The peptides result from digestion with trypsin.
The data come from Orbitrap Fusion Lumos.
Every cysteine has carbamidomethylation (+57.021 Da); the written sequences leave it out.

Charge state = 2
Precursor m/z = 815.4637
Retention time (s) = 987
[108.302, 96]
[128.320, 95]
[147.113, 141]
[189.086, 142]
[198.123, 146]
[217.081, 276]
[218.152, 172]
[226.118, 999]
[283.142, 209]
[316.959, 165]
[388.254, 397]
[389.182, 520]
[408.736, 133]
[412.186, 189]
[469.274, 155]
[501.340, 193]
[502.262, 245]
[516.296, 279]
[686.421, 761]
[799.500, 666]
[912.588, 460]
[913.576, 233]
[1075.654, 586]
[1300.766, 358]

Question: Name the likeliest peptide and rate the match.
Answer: TDLPQYIIGQLGLAK
Estimated confidence: confident
Not ruled out: -

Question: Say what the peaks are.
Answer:
226.118,PQ internal
686.421,y(7)
799.500,y(8)
1075.654,y(10)
389.182,PQY internal
912.588,y(9)
388.254,y(4)
1300.766,y(12)
217.081,b(2)
501.340,y(5)
218.152,y(2)
198.123,PQ-CO internal
189.086,a(2)
147.113,y(1)

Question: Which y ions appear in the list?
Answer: y1, y2, y4, y5, y7, y8, y9, y10 and y12.

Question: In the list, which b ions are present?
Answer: b2.